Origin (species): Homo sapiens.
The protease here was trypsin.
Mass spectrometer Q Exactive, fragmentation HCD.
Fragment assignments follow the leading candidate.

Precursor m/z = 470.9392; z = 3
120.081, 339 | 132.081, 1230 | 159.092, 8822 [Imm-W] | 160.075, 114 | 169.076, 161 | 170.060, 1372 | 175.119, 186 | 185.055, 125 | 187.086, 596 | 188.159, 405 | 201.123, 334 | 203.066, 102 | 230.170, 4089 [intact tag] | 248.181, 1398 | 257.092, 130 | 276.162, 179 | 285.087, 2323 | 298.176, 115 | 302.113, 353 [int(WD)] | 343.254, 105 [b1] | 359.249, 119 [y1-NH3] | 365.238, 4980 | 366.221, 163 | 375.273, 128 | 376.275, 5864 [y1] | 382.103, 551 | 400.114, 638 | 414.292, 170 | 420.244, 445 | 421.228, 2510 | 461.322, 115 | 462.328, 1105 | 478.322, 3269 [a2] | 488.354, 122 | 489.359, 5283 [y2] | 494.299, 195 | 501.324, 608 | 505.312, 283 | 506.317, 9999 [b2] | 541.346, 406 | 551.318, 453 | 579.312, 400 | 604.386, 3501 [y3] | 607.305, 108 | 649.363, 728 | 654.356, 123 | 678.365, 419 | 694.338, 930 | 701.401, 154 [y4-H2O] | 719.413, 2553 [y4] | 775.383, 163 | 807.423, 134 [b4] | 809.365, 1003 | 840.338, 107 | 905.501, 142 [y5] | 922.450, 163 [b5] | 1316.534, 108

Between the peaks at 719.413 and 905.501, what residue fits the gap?
The step is 186.088; tryptophan (W) has residue mass 186.079 and matches it.

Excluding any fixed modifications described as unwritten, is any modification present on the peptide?
Yes, it bears a TMT 6/10/11-plex tag on the N-terminus and a TMT 6/10/11-plex tag on K7.

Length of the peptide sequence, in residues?
Number of residues: 7.

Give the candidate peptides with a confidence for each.
[TMT6plex]-LYWDDLK[TMT6plex] (confident)

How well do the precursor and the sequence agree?
Using the theoretical m/z of 470.9393, one obtains an error of -0.2 ppm.

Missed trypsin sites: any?
None.